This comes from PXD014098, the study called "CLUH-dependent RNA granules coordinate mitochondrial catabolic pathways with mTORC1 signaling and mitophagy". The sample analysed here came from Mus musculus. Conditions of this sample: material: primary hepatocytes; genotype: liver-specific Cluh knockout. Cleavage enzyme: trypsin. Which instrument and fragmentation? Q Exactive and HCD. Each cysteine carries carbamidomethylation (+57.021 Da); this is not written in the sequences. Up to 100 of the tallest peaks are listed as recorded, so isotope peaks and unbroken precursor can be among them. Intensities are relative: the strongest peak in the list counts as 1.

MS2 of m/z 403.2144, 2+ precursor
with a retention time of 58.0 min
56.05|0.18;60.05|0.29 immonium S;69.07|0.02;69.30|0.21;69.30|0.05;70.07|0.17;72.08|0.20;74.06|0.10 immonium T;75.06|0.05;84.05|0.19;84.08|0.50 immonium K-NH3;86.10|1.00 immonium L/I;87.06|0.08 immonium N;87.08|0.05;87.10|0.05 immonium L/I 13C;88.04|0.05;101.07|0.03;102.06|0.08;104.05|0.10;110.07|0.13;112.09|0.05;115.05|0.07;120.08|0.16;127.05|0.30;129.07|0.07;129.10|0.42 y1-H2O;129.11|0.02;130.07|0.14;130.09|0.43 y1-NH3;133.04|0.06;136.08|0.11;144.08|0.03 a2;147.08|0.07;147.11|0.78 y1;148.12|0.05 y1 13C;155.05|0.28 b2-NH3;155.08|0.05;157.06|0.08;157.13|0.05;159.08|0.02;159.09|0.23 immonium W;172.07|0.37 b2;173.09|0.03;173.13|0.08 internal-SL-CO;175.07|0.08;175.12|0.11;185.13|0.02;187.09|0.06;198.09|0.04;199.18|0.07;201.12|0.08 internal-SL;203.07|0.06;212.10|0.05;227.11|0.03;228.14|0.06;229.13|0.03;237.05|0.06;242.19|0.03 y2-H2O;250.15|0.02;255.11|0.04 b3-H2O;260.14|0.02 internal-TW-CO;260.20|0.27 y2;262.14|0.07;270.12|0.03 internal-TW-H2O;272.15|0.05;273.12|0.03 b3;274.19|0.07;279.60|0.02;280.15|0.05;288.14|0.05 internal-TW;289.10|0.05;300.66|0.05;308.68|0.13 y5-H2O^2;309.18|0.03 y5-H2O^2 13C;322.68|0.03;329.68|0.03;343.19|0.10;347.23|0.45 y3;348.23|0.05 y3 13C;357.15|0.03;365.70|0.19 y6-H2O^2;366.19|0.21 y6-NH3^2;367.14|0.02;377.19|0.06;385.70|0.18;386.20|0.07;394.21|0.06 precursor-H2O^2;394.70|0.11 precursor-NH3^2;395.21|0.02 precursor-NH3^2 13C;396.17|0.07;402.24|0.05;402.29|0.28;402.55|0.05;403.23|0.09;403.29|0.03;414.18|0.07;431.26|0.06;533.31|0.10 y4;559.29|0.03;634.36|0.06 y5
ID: GNTWSLK (confidence 0.95)
Formula: C36H56N10O11; Calculated monoisotopic mass: 804.4130 Da; Precursor error: +1.5 ppm; Backbone bonds with an ion: 5 of 6; Protein's organism: Mus musculus; Residues whose order the peaks leave open: G1-N2